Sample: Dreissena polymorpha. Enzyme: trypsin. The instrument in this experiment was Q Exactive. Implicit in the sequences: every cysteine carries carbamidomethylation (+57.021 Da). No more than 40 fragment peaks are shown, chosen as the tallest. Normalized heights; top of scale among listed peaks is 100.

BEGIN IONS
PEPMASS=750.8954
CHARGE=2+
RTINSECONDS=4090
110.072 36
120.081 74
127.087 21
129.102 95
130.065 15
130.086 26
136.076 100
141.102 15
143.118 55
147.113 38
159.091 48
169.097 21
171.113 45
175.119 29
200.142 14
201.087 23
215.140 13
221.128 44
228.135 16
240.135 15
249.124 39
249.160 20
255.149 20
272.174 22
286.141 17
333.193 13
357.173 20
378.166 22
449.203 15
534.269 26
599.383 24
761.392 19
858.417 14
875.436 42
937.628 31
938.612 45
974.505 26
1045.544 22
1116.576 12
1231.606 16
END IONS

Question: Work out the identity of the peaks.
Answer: 147.113 [y1 +K], 333.193 [y2 +W], 534.269 [y4 +SN], 761.392 [y7 +GGI], 875.436 [y8 +N], 974.505 [y9 +V], 1045.544 [y10 +A], 1116.576 [y11 +A], 1231.606 [y12 +D], 171.113 [b2 +GI], 129.102 [y1-H2O], 130.086 [y1-NH3], 858.417 [y8-NH3], 143.118 [a2], 228.135 [int GGI], 286.141 [int VDA], 159.091 [imm. W]

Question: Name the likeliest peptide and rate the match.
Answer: GIVDAAVNGGISNWK
Assignment confidence: almost certain
Runners-up: none

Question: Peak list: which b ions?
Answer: b2.